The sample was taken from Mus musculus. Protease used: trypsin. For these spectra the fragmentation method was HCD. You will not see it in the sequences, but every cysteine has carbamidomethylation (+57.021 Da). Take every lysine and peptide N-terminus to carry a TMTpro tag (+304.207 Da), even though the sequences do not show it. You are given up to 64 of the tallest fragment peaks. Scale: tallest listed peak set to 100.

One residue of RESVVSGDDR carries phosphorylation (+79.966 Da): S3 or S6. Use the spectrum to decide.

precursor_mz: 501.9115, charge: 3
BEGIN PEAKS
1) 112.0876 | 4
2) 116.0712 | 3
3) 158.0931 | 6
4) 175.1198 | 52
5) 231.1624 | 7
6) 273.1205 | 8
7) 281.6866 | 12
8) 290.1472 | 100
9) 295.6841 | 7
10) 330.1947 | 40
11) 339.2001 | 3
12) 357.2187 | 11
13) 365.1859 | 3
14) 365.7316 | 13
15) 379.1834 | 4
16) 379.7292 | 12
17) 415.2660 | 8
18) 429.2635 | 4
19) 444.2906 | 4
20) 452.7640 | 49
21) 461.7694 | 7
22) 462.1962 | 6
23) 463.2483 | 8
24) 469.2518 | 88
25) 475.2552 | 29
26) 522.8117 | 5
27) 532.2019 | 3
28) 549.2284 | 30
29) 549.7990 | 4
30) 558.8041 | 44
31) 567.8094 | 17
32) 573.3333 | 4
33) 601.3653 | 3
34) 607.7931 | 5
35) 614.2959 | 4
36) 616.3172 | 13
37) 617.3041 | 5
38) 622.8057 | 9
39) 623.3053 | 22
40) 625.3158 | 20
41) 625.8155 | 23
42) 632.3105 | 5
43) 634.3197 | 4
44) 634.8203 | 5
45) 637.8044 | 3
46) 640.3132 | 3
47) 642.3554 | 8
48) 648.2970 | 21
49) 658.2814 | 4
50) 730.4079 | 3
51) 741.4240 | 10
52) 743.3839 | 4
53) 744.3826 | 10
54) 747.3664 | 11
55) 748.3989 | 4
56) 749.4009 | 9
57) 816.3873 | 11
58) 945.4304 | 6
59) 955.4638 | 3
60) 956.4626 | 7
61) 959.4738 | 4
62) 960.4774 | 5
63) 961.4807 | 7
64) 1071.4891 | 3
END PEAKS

The modification is located at S3, i.e. RES[Phospho]VVSGDDR. Localization to S3 is in line with y5 at 549.2284, y6 at 648.2970 and y7 at 747.3664; localization to S6 is not.

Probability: 99%
Matched peaks: [(175.12, "y1"), (290.15, "y2"), (462.20, "y4"), (549.23, "y5"), (648.30, "y6"), (747.37, "y7"), (231.16, "b1++"), (295.68, "b2++"), (379.18, "b3++"), (607.79, "b8++"), (158.09, "y1-NH3"), (273.12, "y2-NH3"), (532.20, "y5-NH3"), (365.19, "y7-H2O++"), (816.39, "y8-H3PO4"), (945.43, "y9-H3PO4"), (573.33, "b2-NH3"), (330.19, "b3-H3PO4++"), (379.73, "b4-H3PO4++"), (429.26, "b5-H3PO4++"), (558.80, "b8-H3PO4++"), (616.32, "b9-H3PO4++"), (469.25, "prec-H3PO4+++"), (112.09, "Imm-R-NH3")]